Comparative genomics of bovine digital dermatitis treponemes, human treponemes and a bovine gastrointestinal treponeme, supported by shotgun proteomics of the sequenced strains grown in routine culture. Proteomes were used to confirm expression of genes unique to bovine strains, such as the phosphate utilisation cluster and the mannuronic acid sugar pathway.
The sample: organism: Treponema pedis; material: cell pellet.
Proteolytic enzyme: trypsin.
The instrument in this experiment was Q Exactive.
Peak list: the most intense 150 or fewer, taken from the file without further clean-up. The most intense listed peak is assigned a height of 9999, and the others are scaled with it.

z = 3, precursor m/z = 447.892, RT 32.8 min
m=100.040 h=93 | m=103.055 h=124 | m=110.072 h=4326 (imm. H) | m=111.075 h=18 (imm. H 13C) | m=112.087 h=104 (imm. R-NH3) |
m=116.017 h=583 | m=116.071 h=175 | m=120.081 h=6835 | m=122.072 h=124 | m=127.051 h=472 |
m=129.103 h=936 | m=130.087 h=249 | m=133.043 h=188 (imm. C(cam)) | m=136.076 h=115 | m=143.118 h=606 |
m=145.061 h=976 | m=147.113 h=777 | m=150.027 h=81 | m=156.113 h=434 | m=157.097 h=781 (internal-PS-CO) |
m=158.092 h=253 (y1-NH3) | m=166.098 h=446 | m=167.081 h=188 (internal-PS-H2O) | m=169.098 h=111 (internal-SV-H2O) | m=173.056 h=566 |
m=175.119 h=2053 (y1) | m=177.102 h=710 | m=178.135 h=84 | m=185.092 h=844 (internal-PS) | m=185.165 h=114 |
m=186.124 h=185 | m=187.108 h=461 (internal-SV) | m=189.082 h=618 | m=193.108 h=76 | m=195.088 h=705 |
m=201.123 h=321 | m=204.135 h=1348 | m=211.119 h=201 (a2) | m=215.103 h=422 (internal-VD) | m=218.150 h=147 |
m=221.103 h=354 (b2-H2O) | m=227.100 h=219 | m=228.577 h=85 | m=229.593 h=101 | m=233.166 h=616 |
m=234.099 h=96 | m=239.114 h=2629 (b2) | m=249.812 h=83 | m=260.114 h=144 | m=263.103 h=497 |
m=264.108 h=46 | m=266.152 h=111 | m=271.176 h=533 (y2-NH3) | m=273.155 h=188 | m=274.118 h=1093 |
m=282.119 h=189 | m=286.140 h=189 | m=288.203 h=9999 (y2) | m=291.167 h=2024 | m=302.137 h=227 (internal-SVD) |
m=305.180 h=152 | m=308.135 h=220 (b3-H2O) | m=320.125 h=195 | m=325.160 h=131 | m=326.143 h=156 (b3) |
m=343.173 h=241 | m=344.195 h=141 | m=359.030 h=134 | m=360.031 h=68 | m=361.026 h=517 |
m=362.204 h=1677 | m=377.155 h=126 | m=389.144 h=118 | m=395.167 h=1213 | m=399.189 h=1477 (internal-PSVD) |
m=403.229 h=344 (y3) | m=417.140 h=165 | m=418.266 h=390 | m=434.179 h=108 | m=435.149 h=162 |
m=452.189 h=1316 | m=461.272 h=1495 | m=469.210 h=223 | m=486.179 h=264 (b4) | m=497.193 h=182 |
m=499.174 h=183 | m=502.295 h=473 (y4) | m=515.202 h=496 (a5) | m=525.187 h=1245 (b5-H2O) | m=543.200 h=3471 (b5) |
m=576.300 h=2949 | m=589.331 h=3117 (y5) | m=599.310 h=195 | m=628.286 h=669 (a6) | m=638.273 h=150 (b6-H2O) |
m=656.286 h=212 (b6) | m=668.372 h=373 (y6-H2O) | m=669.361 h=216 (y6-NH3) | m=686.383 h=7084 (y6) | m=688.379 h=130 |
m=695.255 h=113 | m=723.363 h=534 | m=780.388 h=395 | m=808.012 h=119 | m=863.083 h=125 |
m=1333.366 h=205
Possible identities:
1. HTSC[Carbamidomethyl]GIPSVDIR [0.99]
Modifications: carbamidomethylation on C4 | Elemental formula: C55H92N18O19S | Theoretical neutral mass: 1340.6507 Da | Source protein: Hsp20/alpha crystallin (TPE_1460, S5ZUS9) | Observed mass: 1340.654 Da